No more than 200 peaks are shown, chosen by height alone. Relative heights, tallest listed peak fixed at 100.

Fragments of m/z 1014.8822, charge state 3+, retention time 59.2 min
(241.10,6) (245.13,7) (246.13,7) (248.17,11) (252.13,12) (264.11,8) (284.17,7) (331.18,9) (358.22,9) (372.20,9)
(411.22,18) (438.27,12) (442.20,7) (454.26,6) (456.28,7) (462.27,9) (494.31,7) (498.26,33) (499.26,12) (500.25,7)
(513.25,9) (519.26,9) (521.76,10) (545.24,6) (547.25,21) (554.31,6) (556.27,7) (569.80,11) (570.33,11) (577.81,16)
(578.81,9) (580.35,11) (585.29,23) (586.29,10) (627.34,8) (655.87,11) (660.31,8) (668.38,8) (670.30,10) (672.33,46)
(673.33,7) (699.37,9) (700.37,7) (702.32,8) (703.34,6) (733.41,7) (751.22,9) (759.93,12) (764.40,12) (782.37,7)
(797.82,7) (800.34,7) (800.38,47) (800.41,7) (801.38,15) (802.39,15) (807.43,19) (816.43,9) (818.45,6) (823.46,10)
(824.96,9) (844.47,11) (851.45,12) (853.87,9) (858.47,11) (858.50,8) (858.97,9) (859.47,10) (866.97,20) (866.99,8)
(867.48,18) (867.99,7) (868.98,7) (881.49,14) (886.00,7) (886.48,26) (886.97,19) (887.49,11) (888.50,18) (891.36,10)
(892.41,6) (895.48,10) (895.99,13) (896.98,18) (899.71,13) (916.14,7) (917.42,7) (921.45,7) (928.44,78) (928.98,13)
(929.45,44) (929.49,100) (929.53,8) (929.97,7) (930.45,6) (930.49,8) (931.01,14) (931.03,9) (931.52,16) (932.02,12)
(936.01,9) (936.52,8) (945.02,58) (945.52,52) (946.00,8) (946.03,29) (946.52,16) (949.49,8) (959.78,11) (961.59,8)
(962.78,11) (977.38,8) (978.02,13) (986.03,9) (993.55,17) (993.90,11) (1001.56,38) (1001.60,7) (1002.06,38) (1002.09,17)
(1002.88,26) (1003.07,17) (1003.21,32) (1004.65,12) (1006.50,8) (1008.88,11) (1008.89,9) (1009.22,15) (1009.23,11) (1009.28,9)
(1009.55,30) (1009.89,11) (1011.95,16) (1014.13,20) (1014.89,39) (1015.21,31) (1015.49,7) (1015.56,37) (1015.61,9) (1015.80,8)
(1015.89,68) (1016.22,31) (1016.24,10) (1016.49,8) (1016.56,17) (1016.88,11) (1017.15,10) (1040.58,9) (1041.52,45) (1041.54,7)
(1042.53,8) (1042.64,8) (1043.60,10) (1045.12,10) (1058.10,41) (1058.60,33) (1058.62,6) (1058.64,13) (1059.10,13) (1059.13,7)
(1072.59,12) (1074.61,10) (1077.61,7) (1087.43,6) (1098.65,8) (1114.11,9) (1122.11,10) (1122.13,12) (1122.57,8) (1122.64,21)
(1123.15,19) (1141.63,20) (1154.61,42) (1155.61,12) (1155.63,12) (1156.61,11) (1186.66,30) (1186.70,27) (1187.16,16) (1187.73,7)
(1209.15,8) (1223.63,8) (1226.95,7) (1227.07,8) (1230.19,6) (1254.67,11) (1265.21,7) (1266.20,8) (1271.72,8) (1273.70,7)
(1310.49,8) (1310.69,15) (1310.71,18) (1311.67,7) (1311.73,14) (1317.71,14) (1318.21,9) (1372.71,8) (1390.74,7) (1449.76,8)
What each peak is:
internal-PF: 245.13
y3: 411.22
b5-H2O: 438.27
b5: 456.28
y4: 498.26
y4 iso1: 499.26
internal-PFSQS: 547.25
b6: 570.33
y10^2+: 577.81
y5: 585.29
y5 iso1: 586.29
b7: 627.34
y6: 672.33
y6 iso1: 673.33
y13^2+: 699.37
b8: 764.40
y7-H2O: 782.37
y7: 800.38
y7 iso1: 801.38
b16^2+: 823.46
b17-NH3^2+: 858.47
b17-NH3^2+ iso1: 858.97
b17-NH3^2+ iso2: 859.47
b17^2+: 866.97
b17^2+ iso1: 867.48
b18-H2O^2+: 886.48
b18^2+: 895.48
y8: 928.44
y17^2+: 928.98
y8 iso1: 929.45
b19-H2O^2+: 936.01
b19-H2O^2+ iso1: 936.52
b19^2+: 945.02
b20^2+: 1001.56
b20^2+ iso1: 1002.06
precursor-H2O^3+: 1008.88
precursor-H2O^3+ iso1: 1009.22
precursor-H2O^3+ iso2: 1009.55
precursor-H2O^3+ iso3: 1009.89
y9: 1041.52
b21^2+: 1058.10
b21^2+ iso1: 1058.60
b21^2+ iso2: 1059.10
b22^2+: 1122.13
y10: 1154.61
y10 iso1: 1155.61
y10 iso2: 1156.61
b12: 1186.70
y12: 1310.69
y27^2+: 1449.76
Peptide matches:
1) GSVLVNGHPVLLPFSQSGVLIQQSSSYTK	secure
Molecular formula: C137H220N36O42
Error: +2.0 ppm
Bonds covered: 17 of 28
Source protein: Mucin-5AC (MUC5AC, P98088)
Location: 150-178
Observed mass: 3041.625 Da
Order not fixed by the main ion series: G1-S2, V3-V5, P9-L12, P13-Q16, Y27-K29

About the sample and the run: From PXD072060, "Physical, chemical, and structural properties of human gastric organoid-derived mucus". Species listed for the study: Homo sapiens and Sus scrofa domesticus. Enzyme used for proteolysis: trypsin. Note that the instrument was Bruker Daltonics timsTOF series.